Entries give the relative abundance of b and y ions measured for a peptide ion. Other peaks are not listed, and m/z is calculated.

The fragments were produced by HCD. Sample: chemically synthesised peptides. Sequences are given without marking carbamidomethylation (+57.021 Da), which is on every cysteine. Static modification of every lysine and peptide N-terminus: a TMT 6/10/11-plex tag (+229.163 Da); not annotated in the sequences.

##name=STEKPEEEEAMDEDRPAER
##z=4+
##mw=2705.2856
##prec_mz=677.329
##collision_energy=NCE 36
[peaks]
175.119 = 100.0 [y1]
236.629 = 7.0 [y4++]
314.680 = 94.0 [y5++]
317.202 = 6.0 [b1]
372.193 = 54.0 [y6++]
375.199 = 4.0 [y3]
418.250 = 4.0 [b2]
436.715 = 94.0 [y7++]
452.779 = 50.0 [b4++]
472.251 = 56.0 [y4]
494.228 = 8.0 [y8++]
547.292 = 17.0 [b3]
565.827 = 31.0 [b6++]
595.267 = 26.0 [y10++]
628.353 = 8.0 [y5]
630.348 = 35.0 [b7++]
659.788 = 11.0 [y11++]
694.869 = 44.0 [b8++]
720.674 = 16.0 [y16+++]
724.310 = 10.0 [y12++]
745.688 = 12.0 [b15+++]
759.390 = 63.0 [b9++]
788.831 = 10.0 [y13++]
794.909 = 51.0 [b10++]
797.371 = 12.0 [y18+++]
844.732 = 70.0 [b18+++]
860.429 = 12.0 [b11++]
872.422 = 6.0 [y7]
901.879 = 26.0 [y15++]
917.943 = 55.0 [b12++]
982.464 = 21.0 [b13++]
1039.977 = 26.0 [b14++]
1189.527 = 11.0 [y10]

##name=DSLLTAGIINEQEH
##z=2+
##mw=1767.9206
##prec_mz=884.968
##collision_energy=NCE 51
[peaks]
156.077 = 100.0 [y1]
285.119 = 4.0 [y2]
345.197 = 52.0 [b1]
432.229 = 84.0 [b2]
545.313 = 82.0 [b3]
658.397 = 55.0 [b4]
759.445 = 26.0 [b5]
830.482 = 15.0 [b6]
887.504 = 36.0 [b7]
1000.588 = 2.0 [b8]

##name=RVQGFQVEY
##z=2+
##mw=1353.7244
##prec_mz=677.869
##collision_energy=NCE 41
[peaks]
182.081 = 26.0 [y1]
335.714 = 15.0 [b4++]
386.271 = 19.0 [b1]
409.248 = 21.0 [b5++]
473.277 = 100.0 [b6++]
485.340 = 7.0 [b2]
522.811 = 10.0 [b7++]
587.333 = 7.0 [b8++]
613.398 = 5.0 [b3]
670.420 = 15.0 [b4]
817.488 = 49.0 [b5]
945.547 = 49.0 [b6]

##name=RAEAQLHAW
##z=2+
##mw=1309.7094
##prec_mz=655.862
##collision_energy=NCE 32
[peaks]
205.097 = 5.0 [y1]
276.134 = 6.0 [y2]
329.198 = 2.0 [b4++]
386.271 = 3.0 [b1]
393.227 = 18.0 [b5++]
413.193 = 13.0 [y3]
449.769 = 26.0 [b6++]
518.298 = 100.0 [b7++]
526.277 = 2.0 [y4]
553.817 = 45.0 [b8++]
586.351 = 5.0 [b3]
657.388 = 4.0 [b4]
725.373 = 2.0 [y6]
785.447 = 30.0 [b5]
898.531 = 65.0 [b6]
1035.590 = 8.0 [b7]

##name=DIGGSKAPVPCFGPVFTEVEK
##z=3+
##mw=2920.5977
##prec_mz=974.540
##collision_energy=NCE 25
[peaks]
345.197 = 8.0 [b1]
376.276 = 10.0 [y1]
458.281 = 4.0 [b2]
505.318 = 7.0 [y2]
508.811 = 5.0 [b6++]
515.303 = 1.0 [b3]
544.329 = 16.0 [b7++]
589.337 = 4.0 [y8++]
592.856 = 3.0 [b8++]
604.387 = 8.0 [y3]
617.848 = 2.0 [y9++]
642.390 = 100.0 [b9++]
690.916 = 2.0 [b10++]
691.382 = 2.0 [y10++]
733.429 = 6.0 [y4]
770.932 = 9.0 [b11++]
819.924 = 34.0 [y12++]
834.477 = 11.0 [y5]
844.466 = 15.0 [b12++]
872.976 = 16.0 [b13++]
917.984 = 3.0 [y14++]
921.503 = 1.0 [b14++]
953.503 = 2.0 [y15++]
971.037 = 10.0 [b15++]
981.545 = 10.0 [y6]
1016.614 = 2.0 [b6]
1044.571 = 6.0 [b16++]
1080.614 = 1.0 [y7]
1087.651 = 6.0 [b7]
1095.095 = 2.0 [b17++]
1159.616 = 3.0 [b18++]
1177.667 = 8.0 [y8]
1232.669 = 3.0 [y19++]
1234.688 = 9.0 [y9]
1273.672 = 2.0 [b20++]
1283.772 = 15.0 [b9]
1289.211 = 2.0 [y20++]
1381.756 = 3.0 [y10]
1638.840 = 11.0 [y12]

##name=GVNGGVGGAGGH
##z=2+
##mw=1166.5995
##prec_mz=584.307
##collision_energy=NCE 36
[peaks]
156.077 = 100.0 [y1]
213.098 = 32.0 [y2]
270.120 = 32.0 [y3]
341.157 = 6.0 [y4]
386.260 = 5.0 [b2]
398.178 = 8.0 [y5]
455.200 = 10.0 [y6]
713.414 = 14.0 [b6]
770.436 = 12.0 [b7]
827.457 = 21.0 [b8]
898.494 = 21.0 [b9]
955.516 = 19.0 [b10]
1012.537 = 36.0 [b11]

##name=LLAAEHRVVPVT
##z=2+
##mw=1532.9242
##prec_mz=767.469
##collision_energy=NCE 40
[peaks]
110.071 = 30.9 [Imm-H]
120.066 = 1.2 [y1]
219.134 = 3.7 [y2]
316.187 = 14.8 [y3]
343.254 = 100.0 [b1]
415.255 = 2.5 [y4]
432.761 = 17.3 [b6++]
456.338 = 46.9 [b2]
510.811 = 58.0 [b7++]
527.375 = 42.0 [b3]
560.345 = 18.5 [b8++]
598.413 = 33.3 [b4]
609.880 = 13.6 [b9++]
658.406 = 6.2 [b10++]
670.425 = 4.9 [y6]
707.940 = 3.7 [b11++]
727.455 = 59.3 [b5]
807.484 = 35.8 [y7]
864.514 = 16.1 [b6]
936.526 = 4.9 [y8]
1007.563 = 6.2 [y9]
1020.615 = 3.7 [b7]
1078.600 = 13.6 [y10]
1119.684 = 2.5 [b8]
1191.684 = 14.8 [y11]
1218.752 = 2.5 [b9]
1315.805 = 3.7 [b10]

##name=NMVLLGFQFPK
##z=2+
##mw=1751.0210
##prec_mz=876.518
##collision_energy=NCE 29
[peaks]
344.213 = 16.0 [b1]
376.276 = 7.0 [y1]
473.328 = 100.0 [y2]
475.254 = 26.0 [b2]
574.322 = 50.0 [b3]
620.397 = 28.0 [y3]
687.406 = 43.0 [b4]
748.456 = 16.0 [y4]
800.490 = 53.0 [b5]
857.512 = 18.0 [b6]
895.524 = 11.0 [y5]
952.545 = 43.0 [y6]
1004.580 = 12.0 [b7]
1065.629 = 16.0 [y7]
1132.639 = 15.0 [b8]
1178.714 = 14.0 [y8]
1277.782 = 4.0 [y9]
1279.707 = 14.0 [b9]
1408.822 = 2.0 [y10]

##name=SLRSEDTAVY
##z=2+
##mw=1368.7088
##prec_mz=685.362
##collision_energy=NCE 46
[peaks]
182.081 = 13.0 [y1]
281.150 = 3.0 [y2]
317.202 = 16.0 [b1]
401.735 = 16.0 [b5++]
430.286 = 15.0 [b2]
459.248 = 100.0 [b6++]
509.772 = 12.0 [b7++]
586.387 = 3.0 [b3]
673.419 = 2.0 [b4]
802.462 = 6.0 [b5]
917.489 = 40.0 [b6]
1018.537 = 10.0 [b7]
1089.574 = 2.0 [b8]

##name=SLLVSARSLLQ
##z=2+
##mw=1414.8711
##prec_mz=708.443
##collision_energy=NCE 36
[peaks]
147.076 = 64.0 [y1]
260.160 = 39.0 [y2]
317.202 = 77.0 [b1]
430.286 = 72.0 [b2]
478.808 = 43.0 [b7++]
522.324 = 30.0 [b8++]
543.370 = 92.0 [b3]
578.866 = 61.0 [b9++]
616.378 = 8.0 [y5]
635.408 = 100.0 [b10++]
642.439 = 64.0 [b4]
687.415 = 18.0 [y6]
729.471 = 39.0 [b5]
774.447 = 52.0 [y7]
800.508 = 22.0 [b6]
873.515 = 52.0 [y8]
986.599 = 41.0 [y9]
1099.683 = 35.0 [y10]
1156.725 = 5.0 [b9]
1269.809 = 6.0 [b10]

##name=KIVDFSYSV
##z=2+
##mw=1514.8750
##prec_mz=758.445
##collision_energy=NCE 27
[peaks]
205.118 = 12.0 [y2]
368.182 = 5.0 [y3]
455.214 = 1.0 [y4]
457.807 = 74.0 [b4++]
531.342 = 21.0 [b5++]
574.858 = 57.0 [b6++]
587.428 = 4.0 [b1]
602.282 = 1.0 [y5]
656.389 = 100.0 [b7++]
699.905 = 92.0 [b8++]
799.581 = 4.0 [b3]
914.608 = 7.0 [b4]
1061.676 = 4.0 [b5]
1148.708 = 8.0 [b6]
1311.771 = 3.0 [b7]

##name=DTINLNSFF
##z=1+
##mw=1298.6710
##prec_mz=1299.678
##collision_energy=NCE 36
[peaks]
313.155 = 1.0 [y2]
345.197 = 41.0 [b1]
446.245 = 72.0 [b2]
559.329 = 42.0 [b3]
673.372 = 100.0 [b4]
786.456 = 23.0 [b5]
900.499 = 24.0 [b6]
987.531 = 6.0 [b7]

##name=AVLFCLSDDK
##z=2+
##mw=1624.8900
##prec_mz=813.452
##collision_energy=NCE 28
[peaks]
301.207 = 37.0 [b1]
376.276 = 100.0 [y1]
400.276 = 66.0 [b2]
491.303 = 56.0 [y2]
513.360 = 54.0 [b3]
606.330 = 17.0 [y3]
660.428 = 41.0 [b4]
693.362 = 31.0 [y4]
806.446 = 26.0 [y5]
820.459 = 24.0 [b5]
933.543 = 12.0 [b6]
966.476 = 35.0 [y6]
1020.575 = 6.0 [b7]
1113.545 = 25.0 [y7]
1135.602 = 31.0 [b8]
1226.629 = 24.0 [y8]
1250.629 = 29.0 [b9]
1325.697 = 20.0 [y9]